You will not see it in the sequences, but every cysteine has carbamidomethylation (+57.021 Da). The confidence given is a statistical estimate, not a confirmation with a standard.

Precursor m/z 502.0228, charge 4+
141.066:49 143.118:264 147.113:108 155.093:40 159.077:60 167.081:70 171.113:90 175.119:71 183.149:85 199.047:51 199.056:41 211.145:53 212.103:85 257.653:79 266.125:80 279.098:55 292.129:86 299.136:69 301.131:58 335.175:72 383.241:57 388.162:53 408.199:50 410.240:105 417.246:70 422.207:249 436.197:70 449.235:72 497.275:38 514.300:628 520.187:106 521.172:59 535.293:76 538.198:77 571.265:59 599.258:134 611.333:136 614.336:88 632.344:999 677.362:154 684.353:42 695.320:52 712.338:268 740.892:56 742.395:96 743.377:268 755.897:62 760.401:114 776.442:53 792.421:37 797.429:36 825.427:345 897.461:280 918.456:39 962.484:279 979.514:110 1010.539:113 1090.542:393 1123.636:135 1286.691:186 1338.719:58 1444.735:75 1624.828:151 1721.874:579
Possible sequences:
* LGLPNSHYLIHQPLSGMK: near certain
Molecular formula: C91H145N25O24S
Theoretical neutral mass: 2004.0615 Da
Mass error: +0.3 ppm
Intensity explained: 57%
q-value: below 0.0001
From protein: ATP-dependent Clp protease proteolytic subunit (clpP, A0A0B7GZ26)
Protein positions: 111-128
Order not fixed by the main ion series: L1-G2, S6-H7, G16-M17
Explained peaks:
y1 +K	147.11
y3 +GM	335.18
y4 +S	422.21
y5 +L	535.29
y6 +P	632.34
y7 +Q	760.40
y8 +H	897.46
y8++	449.24
y9 +I	1010.54
y10 +L	1123.64
y11 +Y	1286.69
y13++ +SH	755.90
y14 +N	1624.83
y15 +P	1721.87
b2 +LG	171.11
y6-H2O	614.34
y7-H2O	742.40
y7-NH3	743.38
a2	143.12
internal LP-CO	183.15
internal LP	211.15
internal PN	212.10
internal HQ	266.13
internal PNS	299.14
internal HY	301.13
internal SHY	388.16
internal PNSH	436.20
internal PNSHY	599.26
internal PNSHYL	712.34

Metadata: Sample details: organism: Treponema phagedenis; material: cell pellet. Cleaved with trypsin. Run on Q Exactive.